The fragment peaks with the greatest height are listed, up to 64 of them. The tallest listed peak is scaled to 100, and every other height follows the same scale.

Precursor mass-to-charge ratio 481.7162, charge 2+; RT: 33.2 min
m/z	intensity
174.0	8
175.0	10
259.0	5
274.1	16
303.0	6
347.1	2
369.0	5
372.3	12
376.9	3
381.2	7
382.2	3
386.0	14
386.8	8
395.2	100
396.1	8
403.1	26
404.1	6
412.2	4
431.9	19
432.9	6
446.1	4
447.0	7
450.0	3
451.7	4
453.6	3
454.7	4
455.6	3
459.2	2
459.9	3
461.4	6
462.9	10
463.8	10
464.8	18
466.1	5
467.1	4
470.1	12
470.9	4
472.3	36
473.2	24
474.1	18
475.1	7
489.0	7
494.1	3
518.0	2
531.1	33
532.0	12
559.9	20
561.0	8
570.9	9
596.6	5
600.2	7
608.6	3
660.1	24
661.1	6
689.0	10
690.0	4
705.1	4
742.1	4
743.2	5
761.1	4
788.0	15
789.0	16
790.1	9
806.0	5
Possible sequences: {"(ac)-MEEGAEVR": "confident, 99%"}
Mods: acetylation on the N-terminus | Formula: C38H63N11O16S | Monoisotopic mass: 961.4175 Da | Mass error: +0.4 ppm | Bond coverage: 7 of 7 | Precursor neutral mass: 961.418 Da | Residues the ladder does not order: none
Labelled peaks:
174.0	b(1)
175.0	y(1)
274.1	y(2)
303.0	b(2)
386.0	y(3)-NH3 or y(7)-H2O²⁺
395.2	y(7)²⁺
403.1	y(3)
431.9	b(3)
432.9	b(3)+i
472.3	precursor-H2O²⁺
489.0	b(4)
531.1	y(5)
532.0	y(5)+i
559.9	b(5)
561.0	b(5)+i
660.1	y(6)
689.0	b(6)
690.0	b(6)+i
788.0	b(7)
789.0	y(7)
790.1	y(7)+i

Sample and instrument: The digest was prepared with trypsin. Which fragmentation method? CID. Fragment m/z values are accurate only to about 0.5.